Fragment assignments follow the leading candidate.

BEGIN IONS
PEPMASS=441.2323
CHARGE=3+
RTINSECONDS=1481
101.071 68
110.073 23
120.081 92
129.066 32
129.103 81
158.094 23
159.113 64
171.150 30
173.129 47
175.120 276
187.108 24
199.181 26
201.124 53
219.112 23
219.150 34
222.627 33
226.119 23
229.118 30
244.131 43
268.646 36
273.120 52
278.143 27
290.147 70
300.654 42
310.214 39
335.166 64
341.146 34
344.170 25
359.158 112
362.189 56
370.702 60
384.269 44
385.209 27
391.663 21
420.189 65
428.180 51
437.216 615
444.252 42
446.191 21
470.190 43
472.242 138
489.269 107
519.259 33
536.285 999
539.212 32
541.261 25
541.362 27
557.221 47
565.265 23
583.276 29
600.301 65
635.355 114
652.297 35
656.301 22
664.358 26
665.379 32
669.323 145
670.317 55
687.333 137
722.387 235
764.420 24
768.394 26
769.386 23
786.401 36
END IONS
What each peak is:
175.120	y1 +R
290.147	y2 +D
437.216	y3 +F
219.112	y3²⁺
536.285	y4 +V
268.646	y4²⁺
635.355	y5 +V
722.387	y6 +S
244.131	b2 +DK
359.158	b3 +D
472.242	b4 +I
600.301	b5 +Q
300.654	b5²⁺
687.333	b6 +S
344.170	b6²⁺
786.401	b7 +V
158.094	y1-NH3
273.120	y2-NH3
420.189	y3-NH3
519.259	y4-NH3
226.119	b2-H2O
341.146	b3-H2O
583.276	b5-NH3
669.323	b6-H2O
335.166	b6-H2O²⁺
768.394	b7-H2O
159.113	internal-SV-CO
187.108	internal-SV
201.124	internal-DI-CO
229.118	internal-DI
101.071	imm(Q)
120.081	imm(F)
Proposed peptide: DKDIQSVVFDR (99%)
Mods: none
Formula: C57H92N16O20
Calculated monoisotopic mass: 1320.6674 Da
Mass error: +5.8 ppm
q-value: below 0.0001
Protein match: Large ribosomal subunit protein uL18 (rplR, Q72CG4)

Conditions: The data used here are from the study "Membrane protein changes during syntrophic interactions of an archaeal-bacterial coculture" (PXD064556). Species listed for the study: Nitratidesulfovibrio vulgaris str. Hildenborough and Methanococcus maripaludis S2. Recorded for this sample: material: whole cells; medium: CCMA medium, anaerobic, 37 °C; time: stationary phase. The protease used was trypsin. MS/MS on Orbitrap Exploris 480, fragmentation by HCD.